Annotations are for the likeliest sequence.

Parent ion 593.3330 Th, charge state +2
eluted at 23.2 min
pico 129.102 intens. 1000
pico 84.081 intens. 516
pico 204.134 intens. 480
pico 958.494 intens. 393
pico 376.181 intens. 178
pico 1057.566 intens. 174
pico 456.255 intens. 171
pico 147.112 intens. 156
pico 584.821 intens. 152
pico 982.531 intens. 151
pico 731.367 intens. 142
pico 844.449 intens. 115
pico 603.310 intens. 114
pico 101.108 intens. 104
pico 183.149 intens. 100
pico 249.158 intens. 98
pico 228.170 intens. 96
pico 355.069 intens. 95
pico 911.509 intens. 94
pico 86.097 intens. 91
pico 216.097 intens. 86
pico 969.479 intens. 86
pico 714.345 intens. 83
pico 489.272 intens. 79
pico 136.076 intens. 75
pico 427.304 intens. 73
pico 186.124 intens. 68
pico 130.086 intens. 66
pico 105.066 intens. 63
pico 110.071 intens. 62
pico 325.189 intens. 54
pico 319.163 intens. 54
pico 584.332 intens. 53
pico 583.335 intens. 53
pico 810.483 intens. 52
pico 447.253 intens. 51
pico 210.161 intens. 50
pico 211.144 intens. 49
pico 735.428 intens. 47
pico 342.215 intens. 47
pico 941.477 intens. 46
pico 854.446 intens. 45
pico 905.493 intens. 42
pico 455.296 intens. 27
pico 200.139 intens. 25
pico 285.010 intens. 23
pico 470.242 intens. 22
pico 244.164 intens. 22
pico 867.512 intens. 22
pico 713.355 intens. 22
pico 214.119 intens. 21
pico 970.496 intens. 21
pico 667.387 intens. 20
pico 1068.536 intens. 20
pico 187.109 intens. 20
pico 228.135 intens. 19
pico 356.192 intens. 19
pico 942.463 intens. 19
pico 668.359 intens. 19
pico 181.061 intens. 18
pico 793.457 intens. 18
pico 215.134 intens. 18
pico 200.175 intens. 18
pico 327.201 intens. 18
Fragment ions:
84.081 → imm(K-NH3)
86.097 → imm(L/I)
101.108 → a1
129.102 → y1-H2O
130.086 → y1-NH3
147.112 → y1
186.124 → y2-H2O
187.109 → y2-NH3
200.139 → internal-NI-CO
200.175 → a2
204.134 → y2
210.161 → b2-H2O
211.144 → b2-NH3
214.119 → internal-VN
228.135 → internal-NI
228.170 → b2
319.163 → y3
325.189 → b3-NH3
327.201 → internal-VNI
342.215 → b3
356.192 → internal-NIQ
376.181 → y4
427.304 → a4
455.296 → b4
489.272 → y5
584.332 → p-H2O^2+
584.821 → p-NH3^2+
603.310 → y6
713.355 → y7-H2O
714.345 → y7-NH3
731.367 → y7
793.457 → b7-NH3
810.483 → b7
844.449 → y8
867.512 → b8
941.477 → y9-NH3
958.494 → y9
982.531 → b9
1057.566 → y10
Likeliest peptide: KVNIQNIGDGK (99%)
Monoisotopic mass: 1184.6513 Da
Mass error: +0.1 ppm
Explained intensity: 78%
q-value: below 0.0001
Order taken from the database: none

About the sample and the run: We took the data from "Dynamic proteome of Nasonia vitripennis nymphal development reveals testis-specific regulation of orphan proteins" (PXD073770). Species: Nasonia vitripennis. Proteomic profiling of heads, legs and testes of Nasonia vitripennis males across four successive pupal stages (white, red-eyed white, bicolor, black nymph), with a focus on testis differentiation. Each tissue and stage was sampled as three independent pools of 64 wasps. Proteolysis: trypsin. Data were collected on Q Exactive HF.